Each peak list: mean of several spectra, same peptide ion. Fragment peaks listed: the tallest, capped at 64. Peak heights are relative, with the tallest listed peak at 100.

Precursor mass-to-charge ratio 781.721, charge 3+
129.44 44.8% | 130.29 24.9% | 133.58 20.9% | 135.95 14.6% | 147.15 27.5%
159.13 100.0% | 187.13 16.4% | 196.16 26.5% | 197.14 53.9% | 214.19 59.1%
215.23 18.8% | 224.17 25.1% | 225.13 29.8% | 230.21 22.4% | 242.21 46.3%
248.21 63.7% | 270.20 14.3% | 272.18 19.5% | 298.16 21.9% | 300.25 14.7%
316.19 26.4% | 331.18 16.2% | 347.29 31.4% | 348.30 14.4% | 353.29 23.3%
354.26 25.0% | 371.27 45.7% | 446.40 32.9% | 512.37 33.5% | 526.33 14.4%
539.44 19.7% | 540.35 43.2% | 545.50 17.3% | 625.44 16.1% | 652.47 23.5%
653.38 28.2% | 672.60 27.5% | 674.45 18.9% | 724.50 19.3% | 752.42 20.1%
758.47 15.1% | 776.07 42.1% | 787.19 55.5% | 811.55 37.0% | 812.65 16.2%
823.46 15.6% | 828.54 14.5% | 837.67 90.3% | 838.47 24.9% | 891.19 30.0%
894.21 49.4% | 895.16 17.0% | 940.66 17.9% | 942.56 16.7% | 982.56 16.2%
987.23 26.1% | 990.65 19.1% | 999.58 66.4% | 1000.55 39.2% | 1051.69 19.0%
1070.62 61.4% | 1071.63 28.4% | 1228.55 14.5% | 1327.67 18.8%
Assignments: 147.15 -> y1 | 248.21 -> y2 | 347.29 -> y3 | 446.40 -> y4 | 545.50 -> y5 | 674.45 -> y6 | 811.55 -> y7 | 942.56 -> y8 | 999.58 -> y9 | 1070.62 -> y10 | 672.60 -> y12^2+ | 758.47 -> y14^2+ | 787.19 -> y15^2+ | 837.67 -> y16^2+ | 894.21 -> y17^2+ | 987.23 -> y18^2+ | 1051.69 -> y19^2+ | 242.21 -> b2 | 371.27 -> b3 | 230.21 -> y2-18 | 224.17 -> b2-18 | 225.13 -> b2-17 | 353.29 -> b3-18 | 354.26 -> b3-17 | 540.35 -> b4-17 | 653.38 -> b5-17 | 1327.67 -> b12-17 | 891.19 -> b16-18^2+ | 940.66 -> b17-18^2+ | 214.19 -> a2 | 652.47 -> b5-18 or y18-18^3+ | 828.54 -> b7 or y16-18^2+ | 982.56 -> b9-18 or y9-17 | 776.07 -> parent-18^3+ | 159.13 -> Imm-W | 812.65 -> y7 iso1 | 1071.63 -> y10 iso1
Sequence: QLEWLTGGDC(cam)LAGMHEVVVTK
Chance of being right: 99%

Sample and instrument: Species sampled: Zea mays. How were the ions fragmented? By HCD. Fragments were measured at unit resolution, so match them within 0.5 m/z.